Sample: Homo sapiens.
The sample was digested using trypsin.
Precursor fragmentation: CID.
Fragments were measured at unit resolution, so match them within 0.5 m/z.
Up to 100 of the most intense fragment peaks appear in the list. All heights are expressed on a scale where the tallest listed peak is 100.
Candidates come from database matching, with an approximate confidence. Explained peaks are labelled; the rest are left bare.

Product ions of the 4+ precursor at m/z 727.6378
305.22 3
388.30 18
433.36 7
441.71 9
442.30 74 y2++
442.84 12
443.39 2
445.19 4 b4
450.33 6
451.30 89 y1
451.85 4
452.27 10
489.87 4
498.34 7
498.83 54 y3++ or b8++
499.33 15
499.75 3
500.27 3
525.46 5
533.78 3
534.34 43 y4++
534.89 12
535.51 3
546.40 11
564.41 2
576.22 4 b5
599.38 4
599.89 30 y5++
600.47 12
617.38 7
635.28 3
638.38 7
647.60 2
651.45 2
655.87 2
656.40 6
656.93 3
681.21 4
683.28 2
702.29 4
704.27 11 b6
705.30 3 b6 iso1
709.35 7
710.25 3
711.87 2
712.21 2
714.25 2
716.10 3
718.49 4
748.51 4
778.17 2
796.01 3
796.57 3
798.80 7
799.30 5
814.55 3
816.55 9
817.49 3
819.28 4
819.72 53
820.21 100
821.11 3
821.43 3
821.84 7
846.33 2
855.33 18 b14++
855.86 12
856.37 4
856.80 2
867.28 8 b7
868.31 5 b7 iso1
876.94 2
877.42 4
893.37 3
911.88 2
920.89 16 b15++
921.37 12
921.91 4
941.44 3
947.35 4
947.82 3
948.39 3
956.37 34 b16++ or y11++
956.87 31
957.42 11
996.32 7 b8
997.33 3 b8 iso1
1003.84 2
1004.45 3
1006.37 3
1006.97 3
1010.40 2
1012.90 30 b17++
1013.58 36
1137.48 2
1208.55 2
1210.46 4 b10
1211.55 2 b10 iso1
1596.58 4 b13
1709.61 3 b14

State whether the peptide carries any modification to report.
Yes. On the peptide: a TMTpro tag on K18 and a TMTpro tag on K19.

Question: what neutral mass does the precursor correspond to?
2906.522 Da, where the mass equals 4 times (m/z − 1.00728).

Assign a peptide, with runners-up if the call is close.
SDLEMQYETLQEELMALK(tmtpro)K(tmtpro)
How sure: confident, 99%
Could also be: none found

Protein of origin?
Keratin, type I cytoskeletal 9 (KRT9, P35527), residues 272 to 290.

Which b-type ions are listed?
b4, b5, b6, b7, b8, b10, b13, b14, b15 and b17.

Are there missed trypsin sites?
No cut occurred after K18, so the count is 1.

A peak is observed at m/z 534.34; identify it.
Peak at m/z 534.34, assigned y4++: the last 4 residues (ALKK), charge 2+.